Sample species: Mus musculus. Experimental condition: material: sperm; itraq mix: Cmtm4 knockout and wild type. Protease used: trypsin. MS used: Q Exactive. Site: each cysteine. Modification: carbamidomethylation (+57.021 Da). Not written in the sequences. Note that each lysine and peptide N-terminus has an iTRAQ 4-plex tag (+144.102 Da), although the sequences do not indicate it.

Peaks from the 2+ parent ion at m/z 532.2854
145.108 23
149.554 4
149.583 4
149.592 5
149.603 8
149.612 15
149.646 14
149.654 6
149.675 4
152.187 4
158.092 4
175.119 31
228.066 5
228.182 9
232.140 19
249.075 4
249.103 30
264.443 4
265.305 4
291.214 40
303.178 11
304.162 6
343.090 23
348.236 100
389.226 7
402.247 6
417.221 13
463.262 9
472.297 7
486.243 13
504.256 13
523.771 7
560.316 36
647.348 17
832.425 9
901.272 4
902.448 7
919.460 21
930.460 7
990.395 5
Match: SANSPDGK [0.99]
Modifications: only the fixed ones; Formula: C38[13C]6H74N12[15N]2O16; Monoisotopic mass: 1062.5549 Da; Explained intensity: 57%; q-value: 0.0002; From protein: Elongation factor 2 (Eef2, P58252); Protein's organism: Mus musculus; Measured neutral mass: 1062.556 Da; Residues whose order the peaks leave open: none
Peak labels: intact tag at 145.108, b1 at 232.140, y1 at 291.214, b2 at 303.178, y2 at 348.236, a3 at 389.226, b3 at 417.221, y3 at 463.262, b4-H2O at 486.243, b4 at 504.256, precursor-NH3^2 at 523.771, y4 at 560.316, y5 at 647.348, y7 at 832.425